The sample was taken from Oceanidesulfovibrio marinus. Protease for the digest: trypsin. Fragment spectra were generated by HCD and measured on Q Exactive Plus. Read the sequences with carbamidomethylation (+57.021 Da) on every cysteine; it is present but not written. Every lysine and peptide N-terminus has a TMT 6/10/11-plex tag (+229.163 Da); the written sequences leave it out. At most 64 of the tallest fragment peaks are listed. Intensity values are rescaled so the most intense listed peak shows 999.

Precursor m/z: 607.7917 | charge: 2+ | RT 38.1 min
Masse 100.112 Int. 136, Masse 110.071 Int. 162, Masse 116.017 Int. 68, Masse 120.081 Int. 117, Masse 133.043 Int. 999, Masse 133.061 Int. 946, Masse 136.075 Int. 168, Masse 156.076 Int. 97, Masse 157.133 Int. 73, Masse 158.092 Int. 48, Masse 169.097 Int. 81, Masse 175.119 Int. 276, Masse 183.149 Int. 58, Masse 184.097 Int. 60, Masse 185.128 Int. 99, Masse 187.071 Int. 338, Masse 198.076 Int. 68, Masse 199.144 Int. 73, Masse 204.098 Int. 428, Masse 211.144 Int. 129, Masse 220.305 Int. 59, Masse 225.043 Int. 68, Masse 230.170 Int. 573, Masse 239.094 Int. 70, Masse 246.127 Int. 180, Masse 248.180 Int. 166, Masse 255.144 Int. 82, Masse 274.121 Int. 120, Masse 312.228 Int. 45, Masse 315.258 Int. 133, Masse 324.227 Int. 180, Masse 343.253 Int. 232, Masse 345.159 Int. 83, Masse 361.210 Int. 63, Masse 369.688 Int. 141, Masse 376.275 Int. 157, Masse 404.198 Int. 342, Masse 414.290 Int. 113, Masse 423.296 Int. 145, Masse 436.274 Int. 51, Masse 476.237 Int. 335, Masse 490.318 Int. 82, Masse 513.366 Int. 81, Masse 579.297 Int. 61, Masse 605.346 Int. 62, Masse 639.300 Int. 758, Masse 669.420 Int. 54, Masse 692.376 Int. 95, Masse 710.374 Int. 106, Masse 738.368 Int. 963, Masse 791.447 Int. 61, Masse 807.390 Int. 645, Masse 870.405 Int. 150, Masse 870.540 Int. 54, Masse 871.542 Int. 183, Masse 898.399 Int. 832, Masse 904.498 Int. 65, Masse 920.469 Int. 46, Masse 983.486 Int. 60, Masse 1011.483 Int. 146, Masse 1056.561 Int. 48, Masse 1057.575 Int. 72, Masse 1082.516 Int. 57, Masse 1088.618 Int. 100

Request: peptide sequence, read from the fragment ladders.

The neutral mass of the precursor (m/z 607.7917, 2+) is 1213.569 Da.

b-ion series, N-terminus onward, starting at 1.007 (a proton):
b1 361.210: +360.203 = M with the terminal +229.16
b2 476.237: +115.027 = D
b3 639.300: +163.063 = Y
b4 738.368: +99.068 = V
b5 898.399: +160.031 = C(+57.02)
b6 1011.483: +113.084 = L/I
b7 1082.516: +71.033 = A
Gap between the last b ion and the whole peptide (MH+, less water): 114.05 = N

matched_peptide = MDYVCLAN; calculated_mass = 1213.567 Da. The steps do not tell L from I, so the letters chosen there are not shown by the ladders.

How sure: secure
Fragment matches:
| m/z | ion |
|---|---|
| 133.043 | imm C(cam) |
| 133.061 | y1 |
| 136.075 | imm Y |
| 157.133 | int LA-CO |
| 185.128 | int LA |
| 187.071 | y2-NH3 |
| 204.098 | y2 |
| 230.170 | whole tag |
| 246.127 | int CL-CO |
| 274.121 | int CL |
| 345.159 | int CLA |
| 361.210 | b1 |
| 476.237 | b2 |
| 639.300 | b3 |
| 710.374 | a4 |
| 738.368 | b4 |
| 870.405 | a5 |
| 898.399 | b5 |
| 983.486 | a6 |
| 1011.483 | b6 |
| 1082.516 | b7 |